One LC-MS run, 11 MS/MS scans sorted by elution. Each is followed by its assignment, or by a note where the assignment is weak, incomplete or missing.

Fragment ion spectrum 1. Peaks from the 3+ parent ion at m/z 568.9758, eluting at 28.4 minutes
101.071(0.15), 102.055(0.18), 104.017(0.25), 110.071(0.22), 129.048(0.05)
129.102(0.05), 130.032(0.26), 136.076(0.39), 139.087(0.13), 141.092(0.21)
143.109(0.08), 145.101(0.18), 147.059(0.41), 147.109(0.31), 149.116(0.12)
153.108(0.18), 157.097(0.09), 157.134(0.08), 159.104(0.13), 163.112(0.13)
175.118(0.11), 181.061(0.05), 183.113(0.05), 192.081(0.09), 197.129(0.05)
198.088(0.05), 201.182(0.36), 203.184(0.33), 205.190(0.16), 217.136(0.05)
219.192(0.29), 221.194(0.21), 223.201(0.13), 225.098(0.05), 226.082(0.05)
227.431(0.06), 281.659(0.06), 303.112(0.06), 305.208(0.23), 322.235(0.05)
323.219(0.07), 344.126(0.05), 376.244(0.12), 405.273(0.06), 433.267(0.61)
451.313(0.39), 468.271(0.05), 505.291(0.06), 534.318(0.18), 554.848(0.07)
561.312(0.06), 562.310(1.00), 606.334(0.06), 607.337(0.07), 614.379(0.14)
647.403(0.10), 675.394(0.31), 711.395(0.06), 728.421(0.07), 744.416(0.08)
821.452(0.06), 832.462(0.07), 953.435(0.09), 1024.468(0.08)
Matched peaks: 451.313 is y1 | 614.379 is y2 | 728.421 is y3 | 433.267 is b1 | 562.310 is b2 | 675.394 is b3 | 711.395 is y3-17 | 405.273 is a1 | 534.318 is a2 | 647.403 is a3 | 101.071 is Q immonium | 102.055 is E immonium | 136.076 is Y immonium
Interpretation: [iTRAQ8plex]-QEIC[Propionamide]QNYK[iTRAQ8plex] 0.75

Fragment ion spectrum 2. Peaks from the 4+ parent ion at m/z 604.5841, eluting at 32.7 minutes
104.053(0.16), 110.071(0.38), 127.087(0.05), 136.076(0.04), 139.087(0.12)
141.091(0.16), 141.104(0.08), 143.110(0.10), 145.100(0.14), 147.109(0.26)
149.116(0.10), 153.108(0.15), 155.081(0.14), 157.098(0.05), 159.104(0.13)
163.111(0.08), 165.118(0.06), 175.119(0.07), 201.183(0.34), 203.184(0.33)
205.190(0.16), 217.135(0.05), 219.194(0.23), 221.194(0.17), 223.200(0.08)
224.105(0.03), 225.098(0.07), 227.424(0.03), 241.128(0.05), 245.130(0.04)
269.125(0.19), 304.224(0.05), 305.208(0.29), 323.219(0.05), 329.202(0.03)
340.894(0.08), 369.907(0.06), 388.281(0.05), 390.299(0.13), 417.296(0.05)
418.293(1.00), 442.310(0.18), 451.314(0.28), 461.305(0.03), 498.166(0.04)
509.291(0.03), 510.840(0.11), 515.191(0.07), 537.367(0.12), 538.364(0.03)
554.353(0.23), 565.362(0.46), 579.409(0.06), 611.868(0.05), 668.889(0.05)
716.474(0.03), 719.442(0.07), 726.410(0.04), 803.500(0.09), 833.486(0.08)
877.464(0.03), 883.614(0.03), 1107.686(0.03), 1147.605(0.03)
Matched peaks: 451.314 is y1 | 883.614 is y2 | 442.310 is y2^2+ | 510.840 is y3^2+ | 340.894 is y3^3+ | 1107.686 is y4 | 554.353 is y4^2+ | 369.907 is y4^3+ | 611.868 is y5^2+ | 668.889 is y6^2+ | 726.410 is y7^2+ | 877.464 is y10^2+ | 418.293 is b1 | 565.362 is b2 | 719.442 is b4 | 833.486 is b5 | 390.299 is a1 | 537.367 is a2 | 127.087 is internal PG-28 | 155.081 is internal PG | 225.098 is internal SH | 269.125 is internal PGN | 515.191 is internal PGNMD | 104.053 is M immonium | 110.071 is H immonium | 305.208 is intact tag
Interpretation: [iTRAQ8plex]-IFPGNMDNN[Deamidated]SHK[iTRAQ8plex]K[iTRAQ8plex] 0.95
Calculated mass: 2414.3144 Da
Precursor mass error: -3.0 ppm
Bond coverage: 12 of 12
Order not fixed by the main ion series: none

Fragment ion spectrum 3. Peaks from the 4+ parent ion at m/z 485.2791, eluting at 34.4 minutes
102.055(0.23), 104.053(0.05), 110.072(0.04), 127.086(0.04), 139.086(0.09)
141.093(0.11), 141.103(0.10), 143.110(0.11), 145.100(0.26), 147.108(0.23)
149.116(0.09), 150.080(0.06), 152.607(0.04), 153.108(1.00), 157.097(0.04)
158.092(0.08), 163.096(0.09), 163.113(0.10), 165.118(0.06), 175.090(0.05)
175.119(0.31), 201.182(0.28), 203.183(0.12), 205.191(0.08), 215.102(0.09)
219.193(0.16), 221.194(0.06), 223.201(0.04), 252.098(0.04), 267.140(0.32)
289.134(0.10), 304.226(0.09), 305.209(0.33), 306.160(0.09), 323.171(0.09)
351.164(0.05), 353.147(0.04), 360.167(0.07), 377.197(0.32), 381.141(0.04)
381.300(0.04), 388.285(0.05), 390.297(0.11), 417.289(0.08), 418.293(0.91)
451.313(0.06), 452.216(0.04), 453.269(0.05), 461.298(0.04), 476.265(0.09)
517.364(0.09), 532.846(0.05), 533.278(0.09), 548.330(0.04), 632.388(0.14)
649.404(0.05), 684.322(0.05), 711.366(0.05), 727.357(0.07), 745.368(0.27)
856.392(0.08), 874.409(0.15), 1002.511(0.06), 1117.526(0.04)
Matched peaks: 175.119 is y1 | 306.160 is y2 | 377.197 is y3 | 476.265 is y4 | 533.278 is y5 | 745.368 is y7 | 874.409 is y8 | 711.366 is y10^2+ | 418.293 is b1 | 517.364 is b2 | 632.388 is b3 | 532.846 is b4^2+ | 158.092 is y1-17 | 289.134 is y2-17 | 360.167 is y3-17 | 727.357 is y7-18 | 856.392 is y8-18 | 390.297 is a1 | 102.055 is E immonium | 104.053 is M immonium
Interpretation: [iTRAQ8plex]-LVDK[iTRAQ8plex]EET[Dehydrated]GVAMR 0.65; or [iTRAQ8plex]-LVDK[iTRAQ8plex]EE[Dehydrated]TGVAMR 0.20
Localization is not certain.

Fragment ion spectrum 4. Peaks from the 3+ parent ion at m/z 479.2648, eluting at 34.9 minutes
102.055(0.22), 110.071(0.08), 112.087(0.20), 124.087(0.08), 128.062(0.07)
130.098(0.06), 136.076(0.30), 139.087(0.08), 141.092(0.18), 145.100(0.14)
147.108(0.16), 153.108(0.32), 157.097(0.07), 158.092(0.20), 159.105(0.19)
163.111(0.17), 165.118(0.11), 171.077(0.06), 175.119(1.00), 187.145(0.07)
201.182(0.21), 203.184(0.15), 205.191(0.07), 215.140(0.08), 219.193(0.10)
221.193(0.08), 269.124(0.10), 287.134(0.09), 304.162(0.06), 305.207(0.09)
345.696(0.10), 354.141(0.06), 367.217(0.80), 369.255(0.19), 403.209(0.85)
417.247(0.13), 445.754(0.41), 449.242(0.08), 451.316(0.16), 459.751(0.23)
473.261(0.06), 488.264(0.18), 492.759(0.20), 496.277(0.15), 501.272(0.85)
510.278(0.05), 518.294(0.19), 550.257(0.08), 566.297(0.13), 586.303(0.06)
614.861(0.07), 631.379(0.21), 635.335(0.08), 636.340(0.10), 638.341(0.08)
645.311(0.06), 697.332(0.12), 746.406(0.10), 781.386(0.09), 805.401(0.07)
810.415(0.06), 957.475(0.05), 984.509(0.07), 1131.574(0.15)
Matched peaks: no assignments
Interpretation: no confident match

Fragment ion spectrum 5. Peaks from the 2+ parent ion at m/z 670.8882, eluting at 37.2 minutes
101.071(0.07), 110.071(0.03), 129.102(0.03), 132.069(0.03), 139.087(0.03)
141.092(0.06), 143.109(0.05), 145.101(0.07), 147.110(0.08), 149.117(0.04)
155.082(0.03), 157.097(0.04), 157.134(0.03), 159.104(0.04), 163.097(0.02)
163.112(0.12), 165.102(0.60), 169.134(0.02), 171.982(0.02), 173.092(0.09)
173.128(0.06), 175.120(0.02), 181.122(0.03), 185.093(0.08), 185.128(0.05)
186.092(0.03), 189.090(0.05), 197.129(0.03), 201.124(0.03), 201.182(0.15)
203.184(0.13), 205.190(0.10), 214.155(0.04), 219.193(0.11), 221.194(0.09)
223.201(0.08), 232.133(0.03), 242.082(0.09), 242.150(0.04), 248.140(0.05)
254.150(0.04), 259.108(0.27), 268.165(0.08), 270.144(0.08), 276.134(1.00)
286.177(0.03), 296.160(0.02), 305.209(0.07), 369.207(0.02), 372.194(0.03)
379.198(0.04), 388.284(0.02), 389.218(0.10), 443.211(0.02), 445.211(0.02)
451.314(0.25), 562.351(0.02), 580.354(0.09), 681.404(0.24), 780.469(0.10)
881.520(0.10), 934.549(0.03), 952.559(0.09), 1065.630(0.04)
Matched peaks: 451.314 is y1 | 580.354 is y2 | 681.404 is y3 | 780.469 is y4 | 881.520 is y5 | 952.559 is y6 | 1065.630 is y7 | 276.134 is b2 | 389.218 is b3 | 562.351 is y2-18 | 934.549 is y6-18 | 259.108 is b2-17 | 372.194 is b3-17 | 248.140 is a2 | 155.082 is internal AT-18 | 157.134 is internal IA-28 | 173.092 is internal AT | 173.128 is internal TV-28 | 185.128 is internal IA | 201.124 is internal TV | 214.155 is internal QI-28 | 242.150 is internal QI | 268.165 is internal IAT-18 | 286.177 is internal IAT | 101.071 is Q immonium | 305.209 is intact tag
Interpretation: FQIATVTEK[iTRAQ8plex] 0.99
Calculated mass: 1339.7654 Da
Precursor mass error: -2.7 ppm
Bond coverage: 7 of 8
Organism: Capra hircus
Order not fixed by the main ion series: F1-Q2

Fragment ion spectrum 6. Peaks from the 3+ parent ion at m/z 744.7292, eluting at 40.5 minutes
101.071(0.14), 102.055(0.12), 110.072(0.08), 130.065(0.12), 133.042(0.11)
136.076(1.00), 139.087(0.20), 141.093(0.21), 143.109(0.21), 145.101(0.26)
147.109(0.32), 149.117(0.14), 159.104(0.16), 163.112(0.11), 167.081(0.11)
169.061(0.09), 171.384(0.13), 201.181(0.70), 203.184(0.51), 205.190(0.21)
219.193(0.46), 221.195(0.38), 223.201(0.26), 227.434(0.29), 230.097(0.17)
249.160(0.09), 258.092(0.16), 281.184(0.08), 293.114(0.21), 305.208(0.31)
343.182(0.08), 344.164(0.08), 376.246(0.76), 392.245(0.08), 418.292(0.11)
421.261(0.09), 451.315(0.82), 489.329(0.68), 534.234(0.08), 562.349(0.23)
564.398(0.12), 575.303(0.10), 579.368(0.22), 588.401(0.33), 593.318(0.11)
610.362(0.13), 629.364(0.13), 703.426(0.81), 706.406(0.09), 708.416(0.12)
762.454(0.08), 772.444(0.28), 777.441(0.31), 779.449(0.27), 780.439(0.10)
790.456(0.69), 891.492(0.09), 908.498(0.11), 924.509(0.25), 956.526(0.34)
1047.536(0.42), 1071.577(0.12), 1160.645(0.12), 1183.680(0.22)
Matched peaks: 451.315 is y1 | 579.368 is y2 | 708.416 is y3 | 779.449 is y4 | 908.498 is y5 | 1071.577 is y6 | 376.246 is b1 | 489.329 is b2 | 588.401 is b3 | 703.426 is b4 | 790.456 is b5 | 1047.536 is b7 | 1160.645 is b8 | 562.349 is y2-17 | 772.444 is b5-18 | 258.092 is internal PC[Carbamidomethyl] | 534.234 is internal PC[Carbamidomethyl]IY | 101.071 is Q immonium | 102.055 is E immonium | 133.042 is C(cam) immonium | 136.076 is Y immonium | 305.208 is intact tag
Interpretation: [iTRAQ8plex]-AIVDSPC[Carbamidomethyl]IYEAEQK[iTRAQ8plex] selected as M+1 0.99
Calculated mass: 2230.1765 Da
Bond coverage: 12 of 13
Order not fixed by the main ion series: P6-C7

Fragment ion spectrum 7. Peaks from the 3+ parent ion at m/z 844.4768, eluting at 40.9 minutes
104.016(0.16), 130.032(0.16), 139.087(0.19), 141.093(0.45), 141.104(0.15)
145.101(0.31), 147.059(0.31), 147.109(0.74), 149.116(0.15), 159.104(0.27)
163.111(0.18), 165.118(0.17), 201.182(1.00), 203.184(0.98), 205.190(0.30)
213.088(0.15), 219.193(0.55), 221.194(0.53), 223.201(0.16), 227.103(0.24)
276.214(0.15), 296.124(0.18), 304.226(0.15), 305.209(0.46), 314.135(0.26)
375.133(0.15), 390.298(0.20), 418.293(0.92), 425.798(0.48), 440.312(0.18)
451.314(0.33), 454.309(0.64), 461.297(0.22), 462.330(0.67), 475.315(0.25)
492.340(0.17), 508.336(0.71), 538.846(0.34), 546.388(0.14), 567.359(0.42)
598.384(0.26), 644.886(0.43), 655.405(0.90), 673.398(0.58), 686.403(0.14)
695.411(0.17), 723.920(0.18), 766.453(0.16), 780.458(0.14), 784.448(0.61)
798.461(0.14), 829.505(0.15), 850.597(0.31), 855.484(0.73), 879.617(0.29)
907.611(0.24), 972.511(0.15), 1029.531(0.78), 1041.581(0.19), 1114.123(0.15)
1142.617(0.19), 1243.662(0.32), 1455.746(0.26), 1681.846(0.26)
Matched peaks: 798.461 is y4 | 1029.531 is y6 | 1142.617 is y7 | 1243.662 is y8 | 1455.746 is y10 | 1681.846 is y12 | 418.293 is b1 | 850.597 is b2 | 425.798 is b2^2+ | 538.846 is b4^2+ | 644.886 is b6^2+ | 695.411 is b7^2+ | 780.458 is y4-18 | 686.403 is b7-18^2+ | 390.298 is a1 | 296.124 is internal PDT-18 | 314.135 is internal PDT
Interpretation: [iTRAQ8plex]-LK[iTRAQ8plex]PEPDTLC[Carbamidomethyl]AEFK[iTRAQ8plex]A 0.99
Calculated mass: 2530.4233 Da
Precursor mass error: -5.8 ppm
Bond coverage: 7 of 13
Order not fixed by the main ion series: P3-E4, P5-D6, C9-A10, E11-A14

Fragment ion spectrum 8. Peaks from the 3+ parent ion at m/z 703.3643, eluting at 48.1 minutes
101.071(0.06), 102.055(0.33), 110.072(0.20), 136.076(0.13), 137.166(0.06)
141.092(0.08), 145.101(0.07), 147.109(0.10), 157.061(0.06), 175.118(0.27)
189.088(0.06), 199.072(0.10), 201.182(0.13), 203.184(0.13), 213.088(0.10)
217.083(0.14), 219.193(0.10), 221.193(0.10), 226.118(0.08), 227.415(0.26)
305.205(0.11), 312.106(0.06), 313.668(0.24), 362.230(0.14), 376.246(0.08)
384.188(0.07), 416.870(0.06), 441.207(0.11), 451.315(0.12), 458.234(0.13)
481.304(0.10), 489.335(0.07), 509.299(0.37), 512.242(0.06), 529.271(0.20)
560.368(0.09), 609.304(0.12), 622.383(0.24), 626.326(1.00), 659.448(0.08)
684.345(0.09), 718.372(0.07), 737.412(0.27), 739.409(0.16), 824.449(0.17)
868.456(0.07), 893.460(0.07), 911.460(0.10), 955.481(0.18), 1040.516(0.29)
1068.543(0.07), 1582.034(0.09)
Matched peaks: 175.118 is y1 | 458.234 is y4 | 529.271 is y5 | 626.326 is y6 | 313.668 is y6^2+ | 739.409 is y7 | 868.456 is y8 | 955.481 is y9 | 362.230 is b1 | 509.299 is b2 | 622.383 is b3 | 737.412 is b4 | 824.449 is b5 | 911.460 is b6 | 1040.516 is b7 | 384.188 is y3-17 | 441.207 is y4-17 | 512.242 is y5-17 | 609.304 is y6-17 | 893.460 is b6-18 | 481.304 is a2 | 189.088 is internal SE-28 | 199.072 is internal SE-18 | 217.083 is internal SE | 226.118 is internal PAG | 102.055 is E immonium
Interpretation: [iTRAQ8plex]-GFLN[Deamidated]SSELSELPAGPER 0.99
Calculated mass: 2107.0740 Da
Precursor mass error: -1.4 ppm
Bond coverage: 14 of 16
Order not fixed by the main ion series: G14-E16

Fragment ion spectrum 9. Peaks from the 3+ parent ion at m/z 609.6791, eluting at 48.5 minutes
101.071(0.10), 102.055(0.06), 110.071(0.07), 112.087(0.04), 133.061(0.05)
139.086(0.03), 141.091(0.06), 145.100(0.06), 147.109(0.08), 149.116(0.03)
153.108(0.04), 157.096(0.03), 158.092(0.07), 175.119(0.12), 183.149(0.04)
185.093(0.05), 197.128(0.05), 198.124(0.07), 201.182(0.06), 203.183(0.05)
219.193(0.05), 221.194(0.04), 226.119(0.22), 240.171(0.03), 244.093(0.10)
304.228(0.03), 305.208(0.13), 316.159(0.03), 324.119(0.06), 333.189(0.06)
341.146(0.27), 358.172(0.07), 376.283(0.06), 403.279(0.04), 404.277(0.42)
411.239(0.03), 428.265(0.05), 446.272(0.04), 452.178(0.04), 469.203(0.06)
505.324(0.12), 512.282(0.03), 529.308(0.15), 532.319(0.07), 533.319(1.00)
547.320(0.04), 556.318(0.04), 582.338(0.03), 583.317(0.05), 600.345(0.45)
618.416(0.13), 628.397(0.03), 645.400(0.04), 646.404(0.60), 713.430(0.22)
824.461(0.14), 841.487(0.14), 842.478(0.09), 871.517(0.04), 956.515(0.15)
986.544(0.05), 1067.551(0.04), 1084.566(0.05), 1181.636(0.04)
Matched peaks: no assignments
Interpretation: no reliable match

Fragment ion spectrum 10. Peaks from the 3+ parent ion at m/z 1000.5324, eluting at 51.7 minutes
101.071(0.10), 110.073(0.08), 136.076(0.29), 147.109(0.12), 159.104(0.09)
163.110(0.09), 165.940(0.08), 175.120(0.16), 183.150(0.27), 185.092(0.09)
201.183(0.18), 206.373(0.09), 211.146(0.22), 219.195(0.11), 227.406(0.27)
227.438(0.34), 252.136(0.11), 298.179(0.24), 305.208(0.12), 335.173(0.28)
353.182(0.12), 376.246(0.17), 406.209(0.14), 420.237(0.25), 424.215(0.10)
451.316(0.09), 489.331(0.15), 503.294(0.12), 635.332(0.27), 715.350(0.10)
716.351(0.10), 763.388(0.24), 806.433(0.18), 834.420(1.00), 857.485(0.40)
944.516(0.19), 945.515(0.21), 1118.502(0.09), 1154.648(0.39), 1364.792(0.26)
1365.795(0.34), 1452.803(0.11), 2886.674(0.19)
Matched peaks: 175.120 is y1 | 503.294 is y5 | 857.485 is y9 | 944.516 is y10 | 1154.648 is y12 | 1364.792 is y14 | 420.237 is b1 | 635.332 is b3 | 763.388 is b5 | 834.420 is b6 | 806.433 is a6 | 183.150 is internal PL-28 | 185.092 is internal SP | 211.146 is internal PL | 252.136 is internal PPG | 298.179 is internal SPL | 353.182 is internal PPGT | 101.071 is Q immonium | 136.076 is Y immonium | 945.515 is y10 M+1 | 1365.795 is y14 M+1
Interpretation: [iTRAQ8plex]-N[Deamidated]TNAGAPPGTAYQSPLPLSPGSLSAVAR 0.85
Calculated mass: 2998.5667 Da
Precursor mass error: +2.9 ppm
Bond coverage: 10 of 27
Organism: Capra hircus
Order not fixed by the main ion series: T2-N3, A4-G5, P7-S14, P15-L16, P17-L18, P20-L23, S24-A27

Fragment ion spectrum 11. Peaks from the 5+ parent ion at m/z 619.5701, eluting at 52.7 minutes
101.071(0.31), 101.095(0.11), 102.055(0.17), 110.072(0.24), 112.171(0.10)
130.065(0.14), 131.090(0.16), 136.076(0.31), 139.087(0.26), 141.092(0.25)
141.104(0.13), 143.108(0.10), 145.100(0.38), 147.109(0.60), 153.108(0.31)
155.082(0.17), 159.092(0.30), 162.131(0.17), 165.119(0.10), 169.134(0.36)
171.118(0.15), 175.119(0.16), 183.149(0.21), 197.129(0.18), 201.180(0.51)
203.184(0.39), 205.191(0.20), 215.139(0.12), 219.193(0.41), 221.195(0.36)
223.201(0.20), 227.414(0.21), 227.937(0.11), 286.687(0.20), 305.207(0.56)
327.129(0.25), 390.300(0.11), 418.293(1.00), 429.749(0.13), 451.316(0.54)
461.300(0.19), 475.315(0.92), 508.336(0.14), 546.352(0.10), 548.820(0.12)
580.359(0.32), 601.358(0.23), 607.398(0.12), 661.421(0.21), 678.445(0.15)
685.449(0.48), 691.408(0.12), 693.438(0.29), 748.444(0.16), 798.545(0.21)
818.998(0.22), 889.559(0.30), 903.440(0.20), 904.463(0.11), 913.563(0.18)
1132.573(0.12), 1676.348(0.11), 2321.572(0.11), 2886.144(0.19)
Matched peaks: 451.316 is y1 | 580.359 is y2 | 693.438 is y3 | 889.559 is y5 | 661.421 is y6^2+ | 818.998 is y9^2+ | 418.293 is b1 | 475.315 is b2 | 685.449 is b4 | 798.545 is b5 | 913.563 is b6 | 390.300 is a1 | 748.444 is internal SEVK[iTRAQ8plex] | 101.071 is Q immonium | 102.055 is E immonium
Interpretation: [iTRAQ8plex]-IGPILDNSTLQSEVK[iTRAQ8plex]PVLEK[iTRAQ8plex] selected as M+1 0.85; or [iTRAQ8plex]-IGPILDN[Deamidated]STLQSEVK[iTRAQ8plex]PVLEK[iTRAQ8plex] 0.10
Deamidation and a 13C precursor both add about 1 Da.
Calculated mass: 3091.8261 Da
Bond coverage: 11 of 19
Organism: Capra hircus
Order not fixed by the main ion series: P3-I4, N7-Q11, S12-V14, P16-V17

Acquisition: The sample comes from Capra hircus. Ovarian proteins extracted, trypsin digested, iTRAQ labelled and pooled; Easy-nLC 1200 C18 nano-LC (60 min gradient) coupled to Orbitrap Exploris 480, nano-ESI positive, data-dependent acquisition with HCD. Conditions of this sample: strain: Anhui white goat; material: ovary; itraq mix: prepubertal and pubertal ovaries. Protein digestion was performed with trypsin.